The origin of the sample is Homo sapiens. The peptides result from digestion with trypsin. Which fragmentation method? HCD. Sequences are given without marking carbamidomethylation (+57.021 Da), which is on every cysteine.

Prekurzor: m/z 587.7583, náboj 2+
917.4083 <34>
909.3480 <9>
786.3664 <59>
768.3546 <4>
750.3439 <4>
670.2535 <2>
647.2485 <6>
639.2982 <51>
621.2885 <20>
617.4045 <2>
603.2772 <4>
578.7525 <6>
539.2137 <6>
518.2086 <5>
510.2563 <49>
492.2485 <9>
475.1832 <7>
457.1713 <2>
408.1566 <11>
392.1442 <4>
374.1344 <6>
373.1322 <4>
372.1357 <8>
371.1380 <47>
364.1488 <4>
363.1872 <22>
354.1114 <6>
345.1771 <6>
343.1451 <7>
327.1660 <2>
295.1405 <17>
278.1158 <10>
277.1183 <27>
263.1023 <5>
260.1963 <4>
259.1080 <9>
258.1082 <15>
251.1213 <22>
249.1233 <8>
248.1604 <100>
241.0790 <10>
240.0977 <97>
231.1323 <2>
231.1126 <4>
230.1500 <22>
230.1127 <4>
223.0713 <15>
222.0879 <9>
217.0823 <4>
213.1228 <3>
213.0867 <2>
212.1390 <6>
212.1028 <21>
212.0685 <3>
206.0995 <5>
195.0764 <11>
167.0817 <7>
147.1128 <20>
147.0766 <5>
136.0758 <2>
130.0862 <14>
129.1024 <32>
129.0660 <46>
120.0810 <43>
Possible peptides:
1) Q[Deamidated]QMFEFDTK | 90%
2) QQ[Deamidated]MFEFDTK | 5%
The site of the modification is ambiguous.
Modifications: deamidation on Q1
Formula: C52H75N11O18S
Matched intensity: 76%
Bond coverage: 7 of 8
Protein match: Ubiquitin carboxyl-terminal hydrolase isozyme L5 (UCHL5, Q9Y5K5)
Residues: 146-154
Matched peaks (best match): 147.11 (y1) | 248.16 (y2) | 363.19 (y3) | 510.26 (y4) | 639.30 (y5) | 786.37 (y6) | 917.41 (y7) | 258.11 (b2) | 129.10 (y1-H2O) | 130.09 (y1-NH3) | 230.15 (y2-H2O) | 231.13 (y2-NH3) | 345.18 (y3-H2O) | 492.25 (y4-H2O) | 621.29 (y5-H2O) | 768.35 (y6-H2O) | 240.10 (b2-H2O) | 241.08 (b2-NH3) | 371.14 (b3-H2O) | 518.21 (b4-H2O) | 647.25 (b5-H2O) | 909.35 (b7-H2O) | 230.11 (a2) | 578.75 (precursor-H2O++) | 217.08 (internal-DT) | 249.12 (internal-FE-CO) | 259.11 (internal-FE-H2O) | 263.10 (internal-FD) | 277.12 (internal-FE) | 364.15 (internal-FDT) | 374.13 (internal-EFD-H2O) | 392.14 (internal-EFD) | 408.16 (internal-MFE) | 539.21 (internal-FEFD) | 120.08 (immonium F)